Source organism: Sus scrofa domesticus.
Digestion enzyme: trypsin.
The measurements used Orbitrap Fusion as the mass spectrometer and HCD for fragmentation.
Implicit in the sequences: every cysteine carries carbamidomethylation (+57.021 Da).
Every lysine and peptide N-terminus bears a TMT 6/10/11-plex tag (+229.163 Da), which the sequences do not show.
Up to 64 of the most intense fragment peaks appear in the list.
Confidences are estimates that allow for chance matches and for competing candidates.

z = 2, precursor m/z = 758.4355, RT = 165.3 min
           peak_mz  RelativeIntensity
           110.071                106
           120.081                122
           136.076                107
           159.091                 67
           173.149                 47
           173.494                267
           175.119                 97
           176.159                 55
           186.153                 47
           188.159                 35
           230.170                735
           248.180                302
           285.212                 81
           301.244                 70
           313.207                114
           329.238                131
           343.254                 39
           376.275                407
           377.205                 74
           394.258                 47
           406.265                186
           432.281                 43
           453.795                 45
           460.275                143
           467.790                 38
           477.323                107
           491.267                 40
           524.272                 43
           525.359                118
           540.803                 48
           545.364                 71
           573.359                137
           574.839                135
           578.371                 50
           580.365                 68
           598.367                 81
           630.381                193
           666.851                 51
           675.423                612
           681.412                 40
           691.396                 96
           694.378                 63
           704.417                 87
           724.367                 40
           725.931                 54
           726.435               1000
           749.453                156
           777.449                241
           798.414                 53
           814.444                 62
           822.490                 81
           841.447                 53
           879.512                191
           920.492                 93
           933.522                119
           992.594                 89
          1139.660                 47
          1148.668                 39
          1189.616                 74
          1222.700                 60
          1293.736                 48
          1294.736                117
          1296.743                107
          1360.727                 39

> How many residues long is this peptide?
9 residues in total.

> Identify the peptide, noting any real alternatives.
M(+15.99)FLGFPTTK
Certainty: very strong, 99%

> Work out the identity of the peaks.
376.275 → y1
477.323 → y2
578.371 → y3
675.423 → y4
822.490 → y5
879.512 → y6
992.594 → y7
1139.660 → y8
377.205 → b1
524.272 → b2
694.378 → b4
841.447 → b5
460.275 → b2-CH4SO
573.359 → b3-CH4SO
630.381 → b4-CH4SO
777.449 → b5-CH4SO
920.492 → b6-H2O
726.435 → prec-CH4SO 2+
120.081 → imm. F
230.170 → tag ion
Probable second peptide in the scan: VLFDTDLVNPR (2+, m/z 759.43): y1 175.119, y5 598.367, b4 704.417, y7 814.444, y10 1189.616